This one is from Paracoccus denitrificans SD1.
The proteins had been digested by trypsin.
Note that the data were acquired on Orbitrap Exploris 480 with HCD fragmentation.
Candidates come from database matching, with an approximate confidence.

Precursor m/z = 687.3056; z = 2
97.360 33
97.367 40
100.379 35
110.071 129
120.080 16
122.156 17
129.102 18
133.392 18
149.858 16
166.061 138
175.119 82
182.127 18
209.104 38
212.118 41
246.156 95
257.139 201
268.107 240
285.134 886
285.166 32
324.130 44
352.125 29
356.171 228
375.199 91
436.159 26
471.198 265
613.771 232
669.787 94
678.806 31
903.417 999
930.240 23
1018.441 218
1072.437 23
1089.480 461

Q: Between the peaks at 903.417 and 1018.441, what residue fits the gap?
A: The step is 115.024; aspartate (D) has residue mass 115.027 and matches it.

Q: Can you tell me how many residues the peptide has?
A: It contains 13 residues.

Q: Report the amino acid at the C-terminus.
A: Arginine, written R.

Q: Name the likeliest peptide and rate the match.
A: FHADPSATGDEAR (99%)

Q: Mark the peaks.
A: y(1) = 175.12, y(2) = 246.16, y(3) = 375.20, y(9) = 903.42, y(10) = 1018.44, y(11) = 1089.48, y(12)++ = 613.77, b(2) = 285.13, b(3) = 356.17, b(4) = 471.20, a(2) = 257.14, HA internal = 209.10, HAD internal = 324.13, immonium H = 110.07, immonium F = 120.08

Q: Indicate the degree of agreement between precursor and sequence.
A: The deviation from the calculated m/z of 687.3077 is -3.0 ppm.

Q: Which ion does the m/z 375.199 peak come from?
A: The peak at m/z 375.199 is assigned to y(3), which represents the last 3 residues (EAR), charge 1+.

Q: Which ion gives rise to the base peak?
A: At m/z 903.417: y(9), corresponding to the last 9 residues (PSATGDEAR), charge 1+.

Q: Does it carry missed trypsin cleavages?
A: Count: 0.